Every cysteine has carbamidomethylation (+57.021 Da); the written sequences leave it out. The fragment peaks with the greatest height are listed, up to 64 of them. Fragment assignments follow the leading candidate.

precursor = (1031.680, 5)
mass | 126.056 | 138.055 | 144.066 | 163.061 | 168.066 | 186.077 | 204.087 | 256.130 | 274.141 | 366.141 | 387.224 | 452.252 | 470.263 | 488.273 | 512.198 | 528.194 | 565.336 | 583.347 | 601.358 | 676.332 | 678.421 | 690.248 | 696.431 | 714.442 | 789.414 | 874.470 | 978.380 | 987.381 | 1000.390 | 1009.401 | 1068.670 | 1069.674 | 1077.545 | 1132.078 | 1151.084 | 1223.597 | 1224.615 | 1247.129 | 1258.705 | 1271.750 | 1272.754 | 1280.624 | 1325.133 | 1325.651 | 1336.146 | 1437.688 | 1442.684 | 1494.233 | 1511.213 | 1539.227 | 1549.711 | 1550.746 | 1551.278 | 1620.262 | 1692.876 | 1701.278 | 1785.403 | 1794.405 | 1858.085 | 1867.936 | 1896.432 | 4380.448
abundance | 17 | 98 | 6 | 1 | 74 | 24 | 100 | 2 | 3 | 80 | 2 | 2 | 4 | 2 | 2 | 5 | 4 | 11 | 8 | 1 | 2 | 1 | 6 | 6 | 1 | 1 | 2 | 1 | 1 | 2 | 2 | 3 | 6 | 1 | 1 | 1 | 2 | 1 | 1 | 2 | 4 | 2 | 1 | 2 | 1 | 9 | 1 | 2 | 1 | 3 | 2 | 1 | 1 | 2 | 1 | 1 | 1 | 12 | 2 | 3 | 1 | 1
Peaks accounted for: 874.470 y9+, 1223.597 y23++, 1336.146 y25++, 274.141 b3+, 387.224 b4+, 488.273 b5+, 601.358 b6+, 714.442 b7+, 1132.078 b21++, 256.130 b3-H2O+, 470.263 b5-H2O+, 583.347 b6-H2O+, 696.431 b7-H2O+, 1247.129 b23-H2O++, 138.055 oxonium HexNAc fragment, 144.066 oxonium HexNAc fragment, 168.066 oxonium HexNAc-2H2O, 186.077 oxonium HexNAc-H2O, 204.087 oxonium HexNAc, 366.141 oxonium HexHexNAc, 512.198 oxonium HexHexNAcFuc, 528.194 oxonium Hex2HexNAc, 1692.876 Y0++, 1794.405 Y1++
Rank 1: SSVLTLIPQPQDHGTSLTCQVTFPGASVTTN[+1768.6395]K selected as M+1
Assignment confidence: fairly confident
Modifications: an N-glycan of composition HexNAc4Hex5Fuc1 on N31
Monoisotopic mass: 5152.3426 Da
Intensity explained: 83%
Protein match: Sialic acid-binding Ig-like lectin 9 (SIGLEC9, Q9Y336)
Location: 195-226
Taxon: Homo sapiens
Measured neutral mass: 5153.364 Da (M+1 peak)

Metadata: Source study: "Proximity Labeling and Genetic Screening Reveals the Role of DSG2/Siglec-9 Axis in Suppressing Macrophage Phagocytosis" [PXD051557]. The sample analysed here came from Homo sapiens. Recorded for this sample: strain: A375 melanoma cell line; material: cells; extract: streptavidin enrichment of biotinylated proteins. For digestion, trypsin was used. Instrument: Q Exactive, HCD.